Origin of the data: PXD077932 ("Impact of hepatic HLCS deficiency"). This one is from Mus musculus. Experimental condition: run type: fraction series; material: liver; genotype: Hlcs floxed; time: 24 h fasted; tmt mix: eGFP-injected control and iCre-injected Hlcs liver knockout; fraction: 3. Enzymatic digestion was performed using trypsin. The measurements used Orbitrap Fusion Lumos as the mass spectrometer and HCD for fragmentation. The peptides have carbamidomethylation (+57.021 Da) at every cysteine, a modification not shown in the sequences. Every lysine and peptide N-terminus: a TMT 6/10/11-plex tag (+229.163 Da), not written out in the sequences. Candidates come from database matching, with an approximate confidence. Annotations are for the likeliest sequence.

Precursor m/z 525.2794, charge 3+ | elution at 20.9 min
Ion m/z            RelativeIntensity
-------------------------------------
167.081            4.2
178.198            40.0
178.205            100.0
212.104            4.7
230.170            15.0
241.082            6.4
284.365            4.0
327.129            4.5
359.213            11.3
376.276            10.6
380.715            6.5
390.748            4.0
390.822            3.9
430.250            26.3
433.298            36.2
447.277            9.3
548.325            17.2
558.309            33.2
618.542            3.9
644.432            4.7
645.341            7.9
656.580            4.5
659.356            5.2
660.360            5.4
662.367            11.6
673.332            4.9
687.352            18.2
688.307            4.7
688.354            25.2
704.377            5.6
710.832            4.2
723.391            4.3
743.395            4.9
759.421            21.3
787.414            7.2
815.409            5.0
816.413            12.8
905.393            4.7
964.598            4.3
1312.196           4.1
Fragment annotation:
230.170 cleaved tag
327.129 int PND
359.213 b(1)
376.276 y(1)
430.250 b(2)
433.298 y(2)
548.325 y(3)
558.309 b(3)
645.341 y(4)-NH3
659.356 a(4)
662.367 y(4)
687.352 b(4)
759.421 y(5)
787.414 p^2
815.409 b(5)
Possible sequences:
  EAQEQPNDGK - 99%
Mods: only the fixed ones | Calculated mass: 1572.8149 Da | Precursor mass error: +0.9 ppm | Explained intensity: 45% | Bonds covered: 9 of 9 | Protein: Roundabout homolog 1 (Robo1, O89026) | Protein positions: 1513-1522 | Measured neutral mass: 1572.816 Da | Order not fixed by the main ion series: none